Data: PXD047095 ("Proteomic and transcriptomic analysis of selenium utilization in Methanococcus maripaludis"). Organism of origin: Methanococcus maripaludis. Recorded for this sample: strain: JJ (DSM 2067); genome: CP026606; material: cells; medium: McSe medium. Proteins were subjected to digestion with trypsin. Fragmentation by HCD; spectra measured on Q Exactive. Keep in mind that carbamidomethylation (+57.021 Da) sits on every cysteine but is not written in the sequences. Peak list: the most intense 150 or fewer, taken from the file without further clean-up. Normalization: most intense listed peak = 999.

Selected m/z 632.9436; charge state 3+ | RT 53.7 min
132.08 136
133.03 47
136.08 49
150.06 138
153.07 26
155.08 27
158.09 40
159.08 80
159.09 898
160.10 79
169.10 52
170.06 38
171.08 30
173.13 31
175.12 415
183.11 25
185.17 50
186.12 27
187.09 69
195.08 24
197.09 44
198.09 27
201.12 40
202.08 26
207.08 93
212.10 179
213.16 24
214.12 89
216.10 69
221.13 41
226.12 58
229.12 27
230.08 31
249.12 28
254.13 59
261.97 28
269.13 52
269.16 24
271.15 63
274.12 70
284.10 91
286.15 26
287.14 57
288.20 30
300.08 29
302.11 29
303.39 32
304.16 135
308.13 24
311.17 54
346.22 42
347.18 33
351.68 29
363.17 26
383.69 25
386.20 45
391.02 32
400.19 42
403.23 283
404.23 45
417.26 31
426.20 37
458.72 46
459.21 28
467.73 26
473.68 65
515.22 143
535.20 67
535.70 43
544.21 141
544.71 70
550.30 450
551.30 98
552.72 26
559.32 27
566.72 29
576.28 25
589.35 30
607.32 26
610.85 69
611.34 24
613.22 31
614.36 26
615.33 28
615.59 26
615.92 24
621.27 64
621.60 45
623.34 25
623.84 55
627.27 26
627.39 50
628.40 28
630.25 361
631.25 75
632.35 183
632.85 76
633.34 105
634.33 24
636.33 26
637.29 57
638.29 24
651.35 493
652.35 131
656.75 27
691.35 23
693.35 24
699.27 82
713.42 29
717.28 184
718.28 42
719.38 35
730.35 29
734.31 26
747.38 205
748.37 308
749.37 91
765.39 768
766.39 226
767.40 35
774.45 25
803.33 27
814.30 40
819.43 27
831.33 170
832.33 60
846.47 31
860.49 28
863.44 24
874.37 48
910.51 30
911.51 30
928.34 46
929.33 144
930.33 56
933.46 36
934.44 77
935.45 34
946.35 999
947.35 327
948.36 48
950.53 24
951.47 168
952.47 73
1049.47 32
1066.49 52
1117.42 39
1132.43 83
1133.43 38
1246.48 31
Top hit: NREDDSNDWNTFVER (0.99)
Modified residues: none; Molecular formula: C78H113N25O31; Monoisotopic mass: 1895.8034 Da; Mass error: +2.9 ppm; Cleavages seen: 13 of 14; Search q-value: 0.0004; Residues whose order the peaks leave open: N1-R2
Peak labels: y(1)-NH3 at 158.09; imm(W) at 159.09; imm(W) M+1 at 160.10; y(1) at 175.12; internal-NT-H2O at 198.09; internal-VE-CO at 201.12; internal-SN at 202.08; internal-NT at 216.10; internal-TF-CO at 221.13; internal-VE at 229.12; internal-ND at 230.08; internal-TF at 249.12; b(2)-NH3 at 254.13; b(2) at 271.15; internal-DW-CO at 274.12; y(2)-H2O at 286.15; y(2)-NH3 at 287.14; internal-DW at 302.11; y(2) at 304.16; internal-NTF at 363.17; y(3)-NH3 at 386.20; b(3) at 400.19; y(3) at 403.23; y(3) M+1 at 404.23; y(7)-NH3 2+ at 467.73; b(8) 2+ at 473.68; b(4) at 515.22; y(4) at 550.30; y(4) M+1 at 551.30; b(9) 2+ at 566.72; b(5)-NH3 at 613.22; precursor-NH3 3+ at 627.27; b(5) at 630.25; b(5) M+1 at 631.25; y(5) at 651.35; y(5) M+1 at 652.35; b(6)-H2O at 699.27; b(6) at 717.28; b(6) M+1 at 718.28; y(6)-H2O at 747.38; y(6)-NH3 at 748.37; y(6)-NH3 M+1 at 749.37; y(6) at 765.39; y(6) M+1 at 766.39; y(6) M+2 at 767.40; a(7) at 803.33; b(7)-NH3 at 814.30; b(7) at 831.33; b(7) M+1 at 832.33; b(8)-H2O at 928.34; b(8)-NH3 at 929.33; b(8)-NH3 M+1 at 930.33; y(7)-H2O at 933.46; y(7)-NH3 at 934.44; y(7)-NH3 M+1 at 935.45; b(8) at 946.35; b(8) M+1 at 947.35; b(8) M+2 at 948.36; y(7) at 951.47; y(7) M+1 at 952.47; y(8)-NH3 at 1049.47; y(8) at 1066.49; b(9) at 1132.43; b(9) M+1 at 1133.43; b(10) at 1246.48